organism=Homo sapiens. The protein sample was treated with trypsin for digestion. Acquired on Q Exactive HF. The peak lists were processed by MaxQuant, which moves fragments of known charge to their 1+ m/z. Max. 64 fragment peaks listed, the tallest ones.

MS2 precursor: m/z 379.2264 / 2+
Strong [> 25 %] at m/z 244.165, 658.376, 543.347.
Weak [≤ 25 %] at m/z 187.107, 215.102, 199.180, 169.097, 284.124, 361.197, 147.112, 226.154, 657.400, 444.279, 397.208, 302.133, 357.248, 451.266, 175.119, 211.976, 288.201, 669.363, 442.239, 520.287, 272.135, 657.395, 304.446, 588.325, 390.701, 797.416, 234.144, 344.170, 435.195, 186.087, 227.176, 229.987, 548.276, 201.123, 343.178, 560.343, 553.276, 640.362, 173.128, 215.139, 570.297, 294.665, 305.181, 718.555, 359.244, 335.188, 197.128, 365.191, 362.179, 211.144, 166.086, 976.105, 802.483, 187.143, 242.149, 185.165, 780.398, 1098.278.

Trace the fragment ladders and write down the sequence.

The precursor is at m/z 379.2264, its charge is 2+, and its neutral mass is 756.438 Da.

The y series goes from the C-terminus, and its starting value is water plus a proton (19.018):
y1 147.112: +128.094 = K
y2 244.165: +97.053 = P
y3 357.248: +113.083 = L/I
y4 444.279: +87.031 = S
y5 543.347: +99.068 = V
y6 658.376: +115.029 = D
Beyond the last y ion, up to the whole peptide (MH+): 99.07 = V

VDVSLPK matches; calculated mass 756.438 Da. The steps do not tell L from I, so the letters chosen there are not shown by the ladders.

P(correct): 99%
What each peak is: 147.112 is y1+, 244.165 is y2+, 357.248 is y3+, 444.279 is y4+, 543.347 is y5+, 658.376 is y6+, 215.102 is b2+, 226.154 is y2-H2O+, 640.362 is y6-H2O+, 187.107 is a2+, 173.128 is internal SL-CO, 201.123 is internal SL, 211.144 is internal LP, 284.124 is internal DVS-H2O, 302.133 is internal DVS